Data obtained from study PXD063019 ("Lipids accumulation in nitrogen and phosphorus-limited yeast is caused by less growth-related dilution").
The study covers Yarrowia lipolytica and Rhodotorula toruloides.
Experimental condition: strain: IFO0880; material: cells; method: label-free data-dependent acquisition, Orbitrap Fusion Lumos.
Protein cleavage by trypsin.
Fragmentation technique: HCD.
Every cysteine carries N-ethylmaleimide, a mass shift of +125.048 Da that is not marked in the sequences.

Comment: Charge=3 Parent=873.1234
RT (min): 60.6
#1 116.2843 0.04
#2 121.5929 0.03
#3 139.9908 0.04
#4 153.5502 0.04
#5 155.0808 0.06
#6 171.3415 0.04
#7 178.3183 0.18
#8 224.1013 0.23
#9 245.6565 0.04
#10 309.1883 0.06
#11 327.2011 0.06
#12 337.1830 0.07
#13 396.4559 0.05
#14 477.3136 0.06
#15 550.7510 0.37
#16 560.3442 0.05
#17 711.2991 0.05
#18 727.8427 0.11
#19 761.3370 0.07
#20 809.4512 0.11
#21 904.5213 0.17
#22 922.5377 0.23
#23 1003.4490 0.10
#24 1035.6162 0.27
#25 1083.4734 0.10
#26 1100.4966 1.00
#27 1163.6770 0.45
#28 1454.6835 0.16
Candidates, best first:
1) LLLHGTSSLIQPGSIPGGQGQGENEK - 0.90
Formula: C112H185N33O39; Calculated mass: 2616.3507 Da; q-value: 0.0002; Precursor neutral mass: 2616.348 Da; Order not fixed by the main ion series: L1-H4, G5-S8, P12-I15, G17-Q19, G20-K26
Assigned peaks:
155.0808: internal-PG
309.1883: b_6-H2O 2+
477.3136: b_4
550.7510: y_11 2+
727.8427: y_15 2+
761.3370: y_7
809.4512: b_8
904.5213: b_9-H2O
922.5377: b_9
1003.4490: y_10
1035.6162: b_10
1083.4734: y_11-NH3
1100.4966: y_11
1163.6770: b_11
1454.6835: y_15